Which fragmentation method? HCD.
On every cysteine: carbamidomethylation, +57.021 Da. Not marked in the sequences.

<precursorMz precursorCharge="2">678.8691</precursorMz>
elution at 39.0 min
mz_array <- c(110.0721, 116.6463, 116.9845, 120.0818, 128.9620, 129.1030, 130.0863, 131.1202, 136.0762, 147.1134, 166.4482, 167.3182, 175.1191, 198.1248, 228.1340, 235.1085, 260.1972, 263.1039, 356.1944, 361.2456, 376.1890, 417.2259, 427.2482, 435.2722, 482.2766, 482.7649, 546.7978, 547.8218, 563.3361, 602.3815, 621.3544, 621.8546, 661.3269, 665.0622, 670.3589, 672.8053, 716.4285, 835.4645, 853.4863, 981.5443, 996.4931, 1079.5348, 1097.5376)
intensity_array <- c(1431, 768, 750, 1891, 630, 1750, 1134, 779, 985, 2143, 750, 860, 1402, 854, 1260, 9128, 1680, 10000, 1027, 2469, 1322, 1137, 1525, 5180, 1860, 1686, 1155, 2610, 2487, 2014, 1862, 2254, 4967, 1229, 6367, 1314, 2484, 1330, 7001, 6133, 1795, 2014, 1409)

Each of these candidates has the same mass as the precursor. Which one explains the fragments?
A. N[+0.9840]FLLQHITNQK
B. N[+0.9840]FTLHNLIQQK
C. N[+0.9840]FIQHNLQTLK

Best fit: C

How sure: confident
Explained peaks:
imm H: 110.0721
imm F: 120.0818
y(1)-18: 129.1030
y(1)-17: 130.0863
y(1): 147.1134
int. NL: 228.1340
a(2): 235.1085
y(2): 260.1972
b(2): 263.1039
int. NLQ: 356.1944
y(3): 361.2456
b(3): 376.1890
y(7)(2+): 427.2482
y(8)-18(2+): 482.2766
y(8)-17(2+): 482.7649
y(9)(2+): 547.8218
y(5): 602.3815
y(10)(2+): 621.3544
y(10)(2+) iso1: 621.8546
precursor-17(2+): 670.3589
y(6): 716.4285
y(7)-18: 835.4645
y(7): 853.4863
y(8): 981.5443
b(8): 996.4931
b(9)-18: 1079.5348
b(9): 1097.5376